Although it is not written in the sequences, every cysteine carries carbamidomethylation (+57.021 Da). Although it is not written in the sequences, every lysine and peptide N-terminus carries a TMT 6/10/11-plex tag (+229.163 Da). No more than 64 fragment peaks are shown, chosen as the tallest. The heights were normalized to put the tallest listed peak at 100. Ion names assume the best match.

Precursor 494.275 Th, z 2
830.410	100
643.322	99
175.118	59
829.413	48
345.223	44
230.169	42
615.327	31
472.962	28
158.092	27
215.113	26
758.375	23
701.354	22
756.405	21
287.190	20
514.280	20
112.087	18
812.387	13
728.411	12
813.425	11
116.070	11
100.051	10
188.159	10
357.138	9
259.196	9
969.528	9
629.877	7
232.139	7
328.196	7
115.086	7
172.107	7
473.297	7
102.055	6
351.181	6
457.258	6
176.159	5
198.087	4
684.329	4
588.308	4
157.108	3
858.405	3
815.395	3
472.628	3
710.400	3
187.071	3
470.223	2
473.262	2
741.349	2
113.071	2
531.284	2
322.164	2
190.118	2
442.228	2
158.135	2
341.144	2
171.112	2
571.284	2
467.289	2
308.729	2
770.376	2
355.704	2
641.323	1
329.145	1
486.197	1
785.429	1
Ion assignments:
- y1, 175.118
- y2, 232.139
- y3, 345.223
- y5, 531.284
- y6, 588.308
- y7, 701.354
- y7++, 351.181
- b1, 287.190
- b3, 457.258
- b4, 514.280
- b5, 643.322
- b6, 756.405
- b7, 813.425
- y1-H2O, 157.108
- y1-NH3, 158.092
- y2-NH3, 215.113
- y3-NH3, 328.196
- y6-NH3, 571.284
- y7-NH3, 684.329
- a1, 259.196
- a5, 615.327
- a6, 728.411
- a7, 785.429
- internal IG, 171.112
- internal GE, 187.071
- internal P(+15.99)GGE, 357.138
- internal P(+15.99)GGEI, 470.223
- E immonium, 102.055
- R-NH3 immonium, 112.087
- cleaved tag, 230.169
Candidate peptides:
1. GP(+15.99)GGEIGR	90%
Explained intensity: 62%
Bonds covered: 7 of 7
From protein: Uncharacterized protein (NEMVEDRAFT_v1g204742, A7S046)
Taxon: Nematostella vectensis
Observed mass: 986.535 Da

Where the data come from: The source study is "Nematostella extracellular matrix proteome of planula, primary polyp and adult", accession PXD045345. Species of origin: Nematostella vectensis. Conditions of this sample: material: decellularized mesoglea (extracellular matrix). enzyme=trypsin. The data come from Q Exactive.